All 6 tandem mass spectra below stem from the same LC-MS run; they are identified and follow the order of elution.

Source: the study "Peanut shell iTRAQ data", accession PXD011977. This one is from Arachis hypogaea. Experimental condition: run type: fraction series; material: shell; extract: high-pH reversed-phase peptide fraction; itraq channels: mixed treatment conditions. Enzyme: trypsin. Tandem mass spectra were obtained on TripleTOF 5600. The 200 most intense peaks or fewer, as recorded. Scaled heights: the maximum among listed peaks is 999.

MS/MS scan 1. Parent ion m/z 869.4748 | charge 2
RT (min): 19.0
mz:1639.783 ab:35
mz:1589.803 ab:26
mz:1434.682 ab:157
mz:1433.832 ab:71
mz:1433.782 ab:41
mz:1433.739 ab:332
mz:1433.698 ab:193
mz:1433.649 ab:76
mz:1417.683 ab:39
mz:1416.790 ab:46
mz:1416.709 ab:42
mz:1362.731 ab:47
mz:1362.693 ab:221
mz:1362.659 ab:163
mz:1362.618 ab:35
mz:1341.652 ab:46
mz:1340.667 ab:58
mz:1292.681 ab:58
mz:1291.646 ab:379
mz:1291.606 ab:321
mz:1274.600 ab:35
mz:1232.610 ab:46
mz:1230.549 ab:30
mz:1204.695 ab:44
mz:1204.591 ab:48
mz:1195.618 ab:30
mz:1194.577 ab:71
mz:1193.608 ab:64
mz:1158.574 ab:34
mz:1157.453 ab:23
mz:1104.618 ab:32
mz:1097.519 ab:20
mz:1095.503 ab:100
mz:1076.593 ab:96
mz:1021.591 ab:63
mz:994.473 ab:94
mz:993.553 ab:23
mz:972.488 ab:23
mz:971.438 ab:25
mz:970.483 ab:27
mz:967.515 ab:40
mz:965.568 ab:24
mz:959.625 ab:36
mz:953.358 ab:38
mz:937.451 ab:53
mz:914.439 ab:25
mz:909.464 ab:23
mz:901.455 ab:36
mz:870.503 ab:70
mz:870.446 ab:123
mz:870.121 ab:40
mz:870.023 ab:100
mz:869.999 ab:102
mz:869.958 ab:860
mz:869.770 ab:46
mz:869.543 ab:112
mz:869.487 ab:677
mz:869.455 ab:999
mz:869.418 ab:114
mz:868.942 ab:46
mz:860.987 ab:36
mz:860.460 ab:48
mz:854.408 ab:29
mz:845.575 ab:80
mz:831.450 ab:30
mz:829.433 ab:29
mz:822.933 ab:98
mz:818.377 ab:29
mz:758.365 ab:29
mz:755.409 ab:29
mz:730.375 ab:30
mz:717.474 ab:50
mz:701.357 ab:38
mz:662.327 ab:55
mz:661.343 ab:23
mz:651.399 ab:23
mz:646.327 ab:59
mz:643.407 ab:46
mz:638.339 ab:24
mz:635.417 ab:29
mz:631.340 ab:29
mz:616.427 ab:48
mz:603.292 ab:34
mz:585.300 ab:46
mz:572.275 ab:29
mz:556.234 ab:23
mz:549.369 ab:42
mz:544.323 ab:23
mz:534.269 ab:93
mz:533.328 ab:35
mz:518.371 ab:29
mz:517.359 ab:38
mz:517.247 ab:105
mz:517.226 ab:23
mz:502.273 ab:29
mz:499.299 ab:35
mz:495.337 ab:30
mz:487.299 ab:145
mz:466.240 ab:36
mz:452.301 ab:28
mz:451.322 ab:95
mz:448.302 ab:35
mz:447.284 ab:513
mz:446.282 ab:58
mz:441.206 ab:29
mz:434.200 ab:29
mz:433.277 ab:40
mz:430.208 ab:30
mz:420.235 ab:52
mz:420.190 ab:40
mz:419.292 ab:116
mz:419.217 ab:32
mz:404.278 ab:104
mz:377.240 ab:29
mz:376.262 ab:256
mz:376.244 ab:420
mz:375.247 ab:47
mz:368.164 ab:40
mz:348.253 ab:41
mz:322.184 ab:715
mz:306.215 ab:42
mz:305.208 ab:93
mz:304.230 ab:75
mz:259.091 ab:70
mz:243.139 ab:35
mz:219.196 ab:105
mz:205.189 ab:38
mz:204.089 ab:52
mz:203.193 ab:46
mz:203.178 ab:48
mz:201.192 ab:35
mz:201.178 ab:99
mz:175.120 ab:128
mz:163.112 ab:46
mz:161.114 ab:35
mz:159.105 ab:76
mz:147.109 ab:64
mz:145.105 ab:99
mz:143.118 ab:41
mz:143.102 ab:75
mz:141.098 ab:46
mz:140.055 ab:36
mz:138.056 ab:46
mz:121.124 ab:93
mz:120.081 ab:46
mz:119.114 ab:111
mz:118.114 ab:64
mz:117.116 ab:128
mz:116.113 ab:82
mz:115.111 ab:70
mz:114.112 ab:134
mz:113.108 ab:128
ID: (itraq8)-AAPVTGFQQPDFR
How sure: 99%
Runners-up: none found
Observed mass: 1736.935 Da
Peaks accounted for:
113.108: reporter ion
114.112: reporter ion
115.111: reporter ion
116.113: reporter ion
117.116: reporter ion
118.114: reporter ion
119.114: reporter ion
175.120: y1+
322.184: y2+
348.253: a1+
376.244: b1+
419.292: a2+
420.190: y3-NH3+
434.200: int. TGFQ
447.284: b2+
517.247: y4-NH3+
534.269: y4+
643.407: b4+
646.327: y11++
662.327: y5+
860.460: prec-H2O++
937.451: y7+
994.473: y8+
1076.593: b8+
1095.503: y9+
1194.577: y10+
1274.600: y11-NH3+
1291.646: y11+
1362.693: y12+

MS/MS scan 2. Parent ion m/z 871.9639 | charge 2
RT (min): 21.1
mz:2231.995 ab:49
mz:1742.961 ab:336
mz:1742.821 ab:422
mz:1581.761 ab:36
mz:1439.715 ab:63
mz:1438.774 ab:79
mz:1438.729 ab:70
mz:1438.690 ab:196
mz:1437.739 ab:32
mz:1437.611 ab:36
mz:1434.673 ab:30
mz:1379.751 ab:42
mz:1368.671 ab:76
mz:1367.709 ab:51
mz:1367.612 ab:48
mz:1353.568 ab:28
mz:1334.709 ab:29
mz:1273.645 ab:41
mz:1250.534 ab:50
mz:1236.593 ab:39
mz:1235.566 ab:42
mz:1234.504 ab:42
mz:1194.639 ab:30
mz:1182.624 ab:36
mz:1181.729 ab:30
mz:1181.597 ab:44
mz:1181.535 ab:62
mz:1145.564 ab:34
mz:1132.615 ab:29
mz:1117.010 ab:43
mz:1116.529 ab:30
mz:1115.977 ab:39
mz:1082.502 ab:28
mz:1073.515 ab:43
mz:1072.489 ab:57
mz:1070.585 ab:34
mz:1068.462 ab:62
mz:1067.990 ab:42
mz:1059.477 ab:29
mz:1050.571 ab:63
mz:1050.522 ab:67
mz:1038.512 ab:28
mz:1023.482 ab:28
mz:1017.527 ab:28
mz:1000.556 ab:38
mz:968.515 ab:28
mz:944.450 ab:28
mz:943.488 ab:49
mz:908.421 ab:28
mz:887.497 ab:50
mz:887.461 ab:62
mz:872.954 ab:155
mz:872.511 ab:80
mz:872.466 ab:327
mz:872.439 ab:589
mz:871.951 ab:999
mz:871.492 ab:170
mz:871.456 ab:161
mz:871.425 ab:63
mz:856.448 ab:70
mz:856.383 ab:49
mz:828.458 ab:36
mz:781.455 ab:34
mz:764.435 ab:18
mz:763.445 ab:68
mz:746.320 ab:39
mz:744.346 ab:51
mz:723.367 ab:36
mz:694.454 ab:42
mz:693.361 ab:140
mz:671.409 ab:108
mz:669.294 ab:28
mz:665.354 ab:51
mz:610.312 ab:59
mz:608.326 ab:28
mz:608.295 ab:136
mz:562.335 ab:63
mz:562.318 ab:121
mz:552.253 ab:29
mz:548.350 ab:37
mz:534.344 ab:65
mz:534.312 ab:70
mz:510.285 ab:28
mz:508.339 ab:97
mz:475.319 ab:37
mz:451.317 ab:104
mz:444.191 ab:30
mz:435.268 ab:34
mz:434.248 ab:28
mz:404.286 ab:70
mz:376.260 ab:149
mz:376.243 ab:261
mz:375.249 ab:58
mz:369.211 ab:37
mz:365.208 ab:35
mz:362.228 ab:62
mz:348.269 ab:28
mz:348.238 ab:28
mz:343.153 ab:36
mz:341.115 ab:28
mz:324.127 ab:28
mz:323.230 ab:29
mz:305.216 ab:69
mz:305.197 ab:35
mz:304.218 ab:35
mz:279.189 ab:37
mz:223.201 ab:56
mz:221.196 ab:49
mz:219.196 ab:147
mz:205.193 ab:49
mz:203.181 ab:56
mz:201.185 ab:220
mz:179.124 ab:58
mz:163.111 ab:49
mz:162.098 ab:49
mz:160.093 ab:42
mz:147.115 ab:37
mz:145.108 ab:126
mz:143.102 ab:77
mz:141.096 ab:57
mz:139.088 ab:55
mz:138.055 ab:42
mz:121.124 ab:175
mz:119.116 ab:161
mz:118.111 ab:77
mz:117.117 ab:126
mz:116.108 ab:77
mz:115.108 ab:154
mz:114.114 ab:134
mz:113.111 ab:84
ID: (itraq8)-AWMYSEYGK(itraq8)
How sure: 99%
Runners-up: none found
Observed mass: 1741.913 Da
Peaks accounted for:
113.111: reporter ion
114.114: reporter ion
115.108: reporter ion
116.108: reporter ion
117.117: reporter ion
118.111: reporter ion
119.116: reporter ion
376.243: b1+
451.317: y1+
508.339: y2+
534.344: a2+
562.335: b2+
671.409: y3+
693.361: b3+
856.448: b4+
871.951: prec++
887.461: y5+
1050.522: y6+
1072.489: b6+
1181.597: y7+
1235.566: b7+
Likely interfering peptide: (itraq8)-GMDPSDDNNPPEDNYQNQEHDQSLFLR [z=4] - y3+ 435.268, y4+ 548.350, b3+ 608.295, y6+ 763.445

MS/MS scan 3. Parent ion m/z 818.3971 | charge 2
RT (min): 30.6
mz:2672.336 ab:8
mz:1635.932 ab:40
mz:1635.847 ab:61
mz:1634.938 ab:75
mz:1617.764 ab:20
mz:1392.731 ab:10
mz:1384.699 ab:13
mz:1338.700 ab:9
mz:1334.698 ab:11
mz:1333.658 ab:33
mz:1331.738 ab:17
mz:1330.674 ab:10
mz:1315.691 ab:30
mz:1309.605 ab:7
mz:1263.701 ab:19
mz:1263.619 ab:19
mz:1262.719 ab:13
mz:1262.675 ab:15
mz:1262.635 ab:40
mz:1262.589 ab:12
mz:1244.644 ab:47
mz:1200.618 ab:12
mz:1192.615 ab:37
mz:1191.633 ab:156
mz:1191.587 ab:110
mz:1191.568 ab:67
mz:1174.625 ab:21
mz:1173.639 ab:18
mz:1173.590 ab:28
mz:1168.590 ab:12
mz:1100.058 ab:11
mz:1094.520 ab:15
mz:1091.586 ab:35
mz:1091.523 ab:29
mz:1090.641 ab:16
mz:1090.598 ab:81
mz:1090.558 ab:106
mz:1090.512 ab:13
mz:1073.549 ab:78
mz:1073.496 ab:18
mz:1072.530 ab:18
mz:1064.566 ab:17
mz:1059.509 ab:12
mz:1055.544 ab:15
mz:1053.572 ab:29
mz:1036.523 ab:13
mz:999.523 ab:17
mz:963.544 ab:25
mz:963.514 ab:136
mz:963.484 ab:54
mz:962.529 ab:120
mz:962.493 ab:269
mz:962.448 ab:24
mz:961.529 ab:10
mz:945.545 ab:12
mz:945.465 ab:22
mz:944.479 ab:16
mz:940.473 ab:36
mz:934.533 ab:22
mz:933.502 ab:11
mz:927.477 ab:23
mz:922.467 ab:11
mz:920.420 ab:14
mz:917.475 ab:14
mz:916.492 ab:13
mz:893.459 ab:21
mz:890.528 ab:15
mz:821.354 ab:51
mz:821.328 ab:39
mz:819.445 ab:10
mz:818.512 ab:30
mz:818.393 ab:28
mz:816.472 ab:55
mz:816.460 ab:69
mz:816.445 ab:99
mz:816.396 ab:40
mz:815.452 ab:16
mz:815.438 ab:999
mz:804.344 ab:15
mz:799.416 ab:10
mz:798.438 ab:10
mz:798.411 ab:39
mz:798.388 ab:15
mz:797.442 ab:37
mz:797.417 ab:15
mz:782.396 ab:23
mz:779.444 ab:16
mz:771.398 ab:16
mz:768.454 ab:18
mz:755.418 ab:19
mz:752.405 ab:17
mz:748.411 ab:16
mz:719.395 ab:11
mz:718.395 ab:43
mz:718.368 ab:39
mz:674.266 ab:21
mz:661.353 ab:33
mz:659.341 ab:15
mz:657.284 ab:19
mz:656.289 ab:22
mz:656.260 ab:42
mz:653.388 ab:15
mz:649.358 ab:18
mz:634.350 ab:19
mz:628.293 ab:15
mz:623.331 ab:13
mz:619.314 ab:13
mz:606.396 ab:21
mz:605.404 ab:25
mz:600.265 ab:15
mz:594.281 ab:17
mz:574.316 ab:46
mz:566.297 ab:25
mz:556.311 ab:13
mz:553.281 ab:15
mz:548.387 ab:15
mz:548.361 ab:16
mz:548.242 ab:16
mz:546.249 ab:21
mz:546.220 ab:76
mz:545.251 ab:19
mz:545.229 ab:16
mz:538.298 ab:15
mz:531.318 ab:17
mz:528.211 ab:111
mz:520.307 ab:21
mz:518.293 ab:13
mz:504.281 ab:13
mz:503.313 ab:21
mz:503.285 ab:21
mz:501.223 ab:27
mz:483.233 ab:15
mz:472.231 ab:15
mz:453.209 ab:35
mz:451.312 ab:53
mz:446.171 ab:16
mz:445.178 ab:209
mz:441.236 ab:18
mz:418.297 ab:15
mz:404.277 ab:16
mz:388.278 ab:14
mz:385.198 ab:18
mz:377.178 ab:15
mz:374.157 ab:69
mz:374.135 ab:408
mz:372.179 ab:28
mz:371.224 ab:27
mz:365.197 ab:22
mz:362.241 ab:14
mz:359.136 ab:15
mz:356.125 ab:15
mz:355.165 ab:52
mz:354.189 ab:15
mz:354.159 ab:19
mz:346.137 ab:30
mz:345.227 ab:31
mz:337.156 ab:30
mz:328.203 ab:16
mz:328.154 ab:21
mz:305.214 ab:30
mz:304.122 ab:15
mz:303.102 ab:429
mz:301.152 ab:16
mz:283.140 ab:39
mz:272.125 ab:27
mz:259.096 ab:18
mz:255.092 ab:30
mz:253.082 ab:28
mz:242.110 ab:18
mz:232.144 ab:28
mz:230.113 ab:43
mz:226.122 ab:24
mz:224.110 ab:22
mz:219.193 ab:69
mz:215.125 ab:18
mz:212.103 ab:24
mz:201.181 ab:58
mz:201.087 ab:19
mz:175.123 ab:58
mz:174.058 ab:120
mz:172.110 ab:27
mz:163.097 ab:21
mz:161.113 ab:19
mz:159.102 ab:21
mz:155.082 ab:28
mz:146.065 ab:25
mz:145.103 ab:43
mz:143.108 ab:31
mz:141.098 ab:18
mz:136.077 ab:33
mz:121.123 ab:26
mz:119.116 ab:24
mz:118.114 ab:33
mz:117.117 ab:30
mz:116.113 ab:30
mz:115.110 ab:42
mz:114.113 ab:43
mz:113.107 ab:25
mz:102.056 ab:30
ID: (ac)-MEAATQFPGSAGTLGR
How sure: 99%
Runners-up: none found
Observed mass: 1634.780 Da
Peaks accounted for:
102.056: imm(E)
113.107: reporter ion
114.113: reporter ion
115.110: reporter ion
116.113: reporter ion
117.117: reporter ion
118.114: reporter ion
119.116: reporter ion
146.065: a1+
155.082: int. PG
174.058: b1+
201.087: int. EA
212.103: int. TQ-H2O
230.113: int. TQ
232.144: y2+
272.125: int. EAA
283.140: int. ATQ-H2O
301.152: int. ATQ
303.102: b2+
328.203: y3-NH3+
345.227: y3+
346.137: a3+
356.125: b3-H2O+
374.135: b3+
445.178: b4+
503.285: y5+
528.211: b5-H2O+
546.220: b5+
556.311: y6-H2O+
656.260: b6-H2O+
661.353: y7+
718.395: y8+
719.395: y8+ 13C
797.442: y9-H2O+
798.411: y9-NH3+
799.416: y9-NH3+ 13C
815.438: y9+
816.445: y9+ 13C
818.393: prec++
821.354: b7+
944.479: y10-H2O+
945.465: y10-NH3+
962.493: y10+
1073.549: y11-NH3+
1090.558: y11+
1173.590: y12-H2O+
1191.633: y12+
1244.644: y13-H2O+
1262.635: y13+
1315.691: y14-H2O+

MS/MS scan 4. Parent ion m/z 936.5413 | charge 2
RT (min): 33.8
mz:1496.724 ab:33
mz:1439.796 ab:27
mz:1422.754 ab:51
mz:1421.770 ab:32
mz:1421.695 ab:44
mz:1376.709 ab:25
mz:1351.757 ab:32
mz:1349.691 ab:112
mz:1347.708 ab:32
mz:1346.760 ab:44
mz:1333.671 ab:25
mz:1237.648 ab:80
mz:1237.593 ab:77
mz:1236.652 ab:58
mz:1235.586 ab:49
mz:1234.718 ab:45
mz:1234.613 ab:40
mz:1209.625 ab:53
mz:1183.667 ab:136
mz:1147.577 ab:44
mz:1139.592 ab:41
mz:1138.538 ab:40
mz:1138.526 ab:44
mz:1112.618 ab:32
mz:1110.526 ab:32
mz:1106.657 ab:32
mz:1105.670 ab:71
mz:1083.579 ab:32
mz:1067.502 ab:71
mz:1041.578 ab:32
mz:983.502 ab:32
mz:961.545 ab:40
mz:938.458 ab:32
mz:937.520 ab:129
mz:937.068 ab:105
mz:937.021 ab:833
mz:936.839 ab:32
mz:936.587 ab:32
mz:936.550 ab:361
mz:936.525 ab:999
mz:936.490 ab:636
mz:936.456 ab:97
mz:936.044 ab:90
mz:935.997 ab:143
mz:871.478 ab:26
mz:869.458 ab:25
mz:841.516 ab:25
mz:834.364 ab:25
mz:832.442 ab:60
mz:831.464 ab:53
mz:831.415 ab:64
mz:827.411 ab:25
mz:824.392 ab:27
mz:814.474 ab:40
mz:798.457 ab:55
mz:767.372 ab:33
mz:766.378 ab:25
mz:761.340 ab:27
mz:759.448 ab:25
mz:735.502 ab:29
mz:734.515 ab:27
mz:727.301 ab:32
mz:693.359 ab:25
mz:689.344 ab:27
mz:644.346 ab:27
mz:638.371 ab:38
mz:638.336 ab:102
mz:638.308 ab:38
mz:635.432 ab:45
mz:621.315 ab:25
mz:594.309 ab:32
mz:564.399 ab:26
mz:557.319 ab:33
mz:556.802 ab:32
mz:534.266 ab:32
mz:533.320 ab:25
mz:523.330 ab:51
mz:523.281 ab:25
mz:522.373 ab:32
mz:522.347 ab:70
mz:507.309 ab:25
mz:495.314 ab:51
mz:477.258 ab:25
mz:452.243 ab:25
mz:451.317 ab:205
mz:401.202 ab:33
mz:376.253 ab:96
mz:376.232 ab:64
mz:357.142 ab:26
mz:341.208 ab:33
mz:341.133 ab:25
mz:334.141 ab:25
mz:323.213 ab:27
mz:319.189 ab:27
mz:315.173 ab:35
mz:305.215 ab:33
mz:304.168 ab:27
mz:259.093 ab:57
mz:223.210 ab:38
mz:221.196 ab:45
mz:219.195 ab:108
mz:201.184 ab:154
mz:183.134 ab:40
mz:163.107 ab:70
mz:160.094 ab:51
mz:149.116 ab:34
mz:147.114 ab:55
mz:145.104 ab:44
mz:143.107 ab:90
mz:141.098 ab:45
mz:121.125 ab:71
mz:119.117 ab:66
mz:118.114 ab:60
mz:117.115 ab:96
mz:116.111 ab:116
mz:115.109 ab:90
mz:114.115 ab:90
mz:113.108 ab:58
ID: (itraq8)-AFDEGWGAVIAK(itraq8)
How sure: 99%
Runners-up: none found
Observed mass: 1871.068 Da
Peaks accounted for:
113.108: reporter ion
114.115: reporter ion
115.109: reporter ion
116.111: reporter ion
117.115: reporter ion
118.114: reporter ion
119.117: reporter ion
376.253: b1+
451.317: y1+
495.314: a2+
522.347: y2+
635.432: y3+
638.336: b3+
734.515: y4+
767.372: b4+
824.392: b5+
936.525: prec++
1067.502: b7+
1105.670: y8+
1138.538: b8+
1234.718: y9+
1237.593: b9+

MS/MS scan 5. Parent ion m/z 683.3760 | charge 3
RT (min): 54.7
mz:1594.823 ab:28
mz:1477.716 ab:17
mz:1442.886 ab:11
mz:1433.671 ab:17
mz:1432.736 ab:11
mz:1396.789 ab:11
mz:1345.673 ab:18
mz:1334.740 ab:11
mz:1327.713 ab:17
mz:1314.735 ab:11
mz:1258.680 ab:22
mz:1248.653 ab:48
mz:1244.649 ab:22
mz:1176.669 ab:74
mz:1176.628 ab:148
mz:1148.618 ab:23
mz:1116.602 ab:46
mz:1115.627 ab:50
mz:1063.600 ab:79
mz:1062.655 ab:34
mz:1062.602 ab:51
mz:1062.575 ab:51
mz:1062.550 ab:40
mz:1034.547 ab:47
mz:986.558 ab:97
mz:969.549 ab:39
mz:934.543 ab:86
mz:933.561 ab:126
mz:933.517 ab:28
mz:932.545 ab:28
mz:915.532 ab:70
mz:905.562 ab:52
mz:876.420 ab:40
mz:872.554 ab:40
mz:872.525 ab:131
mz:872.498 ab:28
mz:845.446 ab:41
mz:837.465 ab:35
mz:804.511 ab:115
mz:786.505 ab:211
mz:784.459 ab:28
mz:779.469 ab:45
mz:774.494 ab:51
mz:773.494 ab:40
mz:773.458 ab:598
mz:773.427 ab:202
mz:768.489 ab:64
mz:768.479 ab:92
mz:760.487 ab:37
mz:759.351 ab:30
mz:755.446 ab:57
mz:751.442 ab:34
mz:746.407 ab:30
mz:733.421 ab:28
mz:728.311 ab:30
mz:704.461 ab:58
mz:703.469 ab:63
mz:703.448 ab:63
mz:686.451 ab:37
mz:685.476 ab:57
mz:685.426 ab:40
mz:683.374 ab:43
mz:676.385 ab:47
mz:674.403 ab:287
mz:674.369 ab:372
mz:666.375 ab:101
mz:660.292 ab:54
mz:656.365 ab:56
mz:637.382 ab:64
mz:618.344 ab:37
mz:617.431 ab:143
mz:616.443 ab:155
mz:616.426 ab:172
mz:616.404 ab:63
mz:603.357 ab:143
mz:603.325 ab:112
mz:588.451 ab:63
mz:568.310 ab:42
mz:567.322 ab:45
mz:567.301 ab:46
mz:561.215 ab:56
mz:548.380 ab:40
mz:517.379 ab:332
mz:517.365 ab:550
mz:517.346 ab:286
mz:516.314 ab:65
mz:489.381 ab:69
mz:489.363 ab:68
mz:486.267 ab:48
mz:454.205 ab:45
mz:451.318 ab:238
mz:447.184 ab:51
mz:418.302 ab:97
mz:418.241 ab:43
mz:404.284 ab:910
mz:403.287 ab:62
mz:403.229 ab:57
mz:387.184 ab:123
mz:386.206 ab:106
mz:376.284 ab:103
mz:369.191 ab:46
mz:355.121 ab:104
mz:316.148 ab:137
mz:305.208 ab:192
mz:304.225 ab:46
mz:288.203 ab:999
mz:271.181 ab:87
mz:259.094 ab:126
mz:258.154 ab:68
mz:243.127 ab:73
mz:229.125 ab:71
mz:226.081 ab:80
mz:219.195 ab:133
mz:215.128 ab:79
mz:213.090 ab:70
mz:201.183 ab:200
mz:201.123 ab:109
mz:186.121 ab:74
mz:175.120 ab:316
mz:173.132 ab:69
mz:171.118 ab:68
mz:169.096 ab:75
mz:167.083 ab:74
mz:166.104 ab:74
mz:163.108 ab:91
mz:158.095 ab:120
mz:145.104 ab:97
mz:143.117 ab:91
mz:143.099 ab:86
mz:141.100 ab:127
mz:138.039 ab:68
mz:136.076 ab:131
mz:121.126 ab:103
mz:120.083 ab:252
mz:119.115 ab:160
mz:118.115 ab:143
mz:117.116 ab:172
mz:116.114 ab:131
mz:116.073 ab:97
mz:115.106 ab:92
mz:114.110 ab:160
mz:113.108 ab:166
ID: (itraq8)-VLVSTEENVVASLDLR
How sure: 99%
Runners-up: none found
Observed mass: 2047.106 Da
Peaks accounted for:
113.108: reporter ion
114.110: reporter ion
115.106: reporter ion
116.114: reporter ion
117.116: reporter ion
118.115: reporter ion
119.115: reporter ion
158.095: y1-NH3+
175.120: y1+
201.123: int. SL
259.094: int. EE
271.181: y2-NH3+
288.203: y2+
376.284: a1+
386.206: y3-NH3+
403.229: y3+
404.284: b1+
489.363: a2+
516.314: y4+
517.365: b2+
588.451: a3+
603.357: y5+
616.426: b3+
617.431: b3+ 13C
656.365: y6-H2O+
703.469: b4+
755.446: y7-H2O+
773.458: y7+
786.505: b5-H2O+
804.511: b5+
872.525: y8+
905.562: a6+
915.532: b6-H2O+
933.561: b6+
969.549: y9-NH3+
986.558: y9+
1062.602: b7+
1115.627: y10+
1176.628: b8+
1244.649: y11+
1258.680: b9-NH3+
1327.713: y12-H2O+
1432.736: y13+

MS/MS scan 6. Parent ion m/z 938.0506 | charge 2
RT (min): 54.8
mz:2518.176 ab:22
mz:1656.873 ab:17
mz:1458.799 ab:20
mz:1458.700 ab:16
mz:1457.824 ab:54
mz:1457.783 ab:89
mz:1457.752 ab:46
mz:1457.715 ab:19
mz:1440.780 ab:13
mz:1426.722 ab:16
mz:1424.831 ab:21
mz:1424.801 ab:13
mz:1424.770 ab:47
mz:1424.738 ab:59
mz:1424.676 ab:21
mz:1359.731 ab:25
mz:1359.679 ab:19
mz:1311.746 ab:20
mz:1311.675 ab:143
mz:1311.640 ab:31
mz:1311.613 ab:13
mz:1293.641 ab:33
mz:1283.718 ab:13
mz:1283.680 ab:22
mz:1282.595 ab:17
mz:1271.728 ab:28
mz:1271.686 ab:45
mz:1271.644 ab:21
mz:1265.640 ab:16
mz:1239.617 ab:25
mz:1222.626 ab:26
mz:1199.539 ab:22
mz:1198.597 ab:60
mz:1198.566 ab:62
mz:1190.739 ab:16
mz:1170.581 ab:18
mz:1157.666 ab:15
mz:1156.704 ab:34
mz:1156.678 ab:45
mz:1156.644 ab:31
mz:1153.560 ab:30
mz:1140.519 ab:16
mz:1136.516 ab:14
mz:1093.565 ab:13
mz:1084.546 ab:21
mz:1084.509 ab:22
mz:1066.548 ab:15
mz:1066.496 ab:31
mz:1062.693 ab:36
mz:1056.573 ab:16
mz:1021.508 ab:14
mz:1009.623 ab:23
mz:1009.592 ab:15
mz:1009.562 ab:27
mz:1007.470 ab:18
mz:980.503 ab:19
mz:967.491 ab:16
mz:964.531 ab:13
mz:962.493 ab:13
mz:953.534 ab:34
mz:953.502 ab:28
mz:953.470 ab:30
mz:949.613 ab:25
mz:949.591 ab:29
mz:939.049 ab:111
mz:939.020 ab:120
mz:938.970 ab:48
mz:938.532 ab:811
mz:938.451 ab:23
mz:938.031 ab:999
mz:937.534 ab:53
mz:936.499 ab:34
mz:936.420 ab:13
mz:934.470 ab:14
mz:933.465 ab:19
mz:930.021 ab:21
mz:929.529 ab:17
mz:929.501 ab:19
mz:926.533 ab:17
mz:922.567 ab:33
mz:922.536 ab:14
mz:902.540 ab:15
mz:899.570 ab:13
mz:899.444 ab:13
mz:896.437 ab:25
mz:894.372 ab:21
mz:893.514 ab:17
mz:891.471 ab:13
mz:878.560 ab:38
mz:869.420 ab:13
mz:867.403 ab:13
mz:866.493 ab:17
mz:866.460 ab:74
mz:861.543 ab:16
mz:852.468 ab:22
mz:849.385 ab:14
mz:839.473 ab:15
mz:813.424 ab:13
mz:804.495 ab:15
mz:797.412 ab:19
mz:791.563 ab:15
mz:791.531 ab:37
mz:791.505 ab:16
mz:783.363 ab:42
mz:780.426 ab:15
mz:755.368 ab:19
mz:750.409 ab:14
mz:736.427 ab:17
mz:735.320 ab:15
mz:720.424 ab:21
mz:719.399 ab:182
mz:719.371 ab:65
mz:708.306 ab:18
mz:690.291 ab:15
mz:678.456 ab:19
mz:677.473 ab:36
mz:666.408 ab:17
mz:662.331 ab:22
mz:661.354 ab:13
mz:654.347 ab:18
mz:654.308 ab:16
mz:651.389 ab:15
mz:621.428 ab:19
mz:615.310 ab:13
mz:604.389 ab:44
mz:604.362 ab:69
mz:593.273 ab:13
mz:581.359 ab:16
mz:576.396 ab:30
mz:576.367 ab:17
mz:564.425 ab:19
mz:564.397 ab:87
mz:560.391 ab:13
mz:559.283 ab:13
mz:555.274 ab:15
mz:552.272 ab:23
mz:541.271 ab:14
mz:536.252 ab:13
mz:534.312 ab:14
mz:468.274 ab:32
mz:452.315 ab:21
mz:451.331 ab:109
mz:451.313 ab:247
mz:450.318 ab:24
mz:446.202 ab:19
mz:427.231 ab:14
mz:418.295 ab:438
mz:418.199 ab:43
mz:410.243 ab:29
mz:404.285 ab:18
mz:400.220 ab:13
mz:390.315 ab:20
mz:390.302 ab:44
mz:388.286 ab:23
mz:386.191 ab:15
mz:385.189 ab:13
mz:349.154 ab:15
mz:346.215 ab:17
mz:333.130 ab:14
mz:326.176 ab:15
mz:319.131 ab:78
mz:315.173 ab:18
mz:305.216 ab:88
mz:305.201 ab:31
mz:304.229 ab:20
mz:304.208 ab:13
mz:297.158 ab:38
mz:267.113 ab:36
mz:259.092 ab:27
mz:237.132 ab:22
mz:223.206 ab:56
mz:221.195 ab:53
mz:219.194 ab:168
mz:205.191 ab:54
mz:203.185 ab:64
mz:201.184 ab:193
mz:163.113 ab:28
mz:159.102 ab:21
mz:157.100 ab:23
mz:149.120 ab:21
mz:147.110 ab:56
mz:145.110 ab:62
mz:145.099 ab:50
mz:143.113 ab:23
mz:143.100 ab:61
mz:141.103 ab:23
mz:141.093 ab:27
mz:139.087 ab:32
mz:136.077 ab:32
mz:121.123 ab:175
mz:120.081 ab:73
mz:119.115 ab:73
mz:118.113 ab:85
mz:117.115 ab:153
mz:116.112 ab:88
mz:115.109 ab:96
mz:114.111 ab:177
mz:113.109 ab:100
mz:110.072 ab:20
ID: (itraq8)-LWDFSMNLIK(itraq8)
How sure: 90%
Runners-up: (itraq8)-IWDFSMNLIK(itraq8) (confidence 10%)
These differ only by I and L, which have the same mass.
Observed mass: 1874.087 Da
Peaks accounted for (top candidate):
113.109: reporter ion
114.111: reporter ion
115.109: reporter ion
116.112: reporter ion
117.115: reporter ion
118.113: reporter ion
119.115: reporter ion
121.123: reporter ion
390.302: a1+
418.295: b1+
451.313: y1+
452.315: y1+ 13C
564.397: y2+
677.473: y3+
719.399: b3+
791.531: y4+
866.460: b4+
922.567: y5+
929.529: prec-NH3++
938.031: prec++
938.532: prec++ 13C
953.502: b5+
1009.592: y6+
1066.548: b6-H2O+
1084.546: b6+
1156.678: y7+
1170.581: a7+
1198.597: b7+
1271.686: y8+
1283.680: a8+
1293.641: b8-H2O+
1311.675: b8+
1424.770: b9+
1457.783: y9+
1458.799: y9+ 13C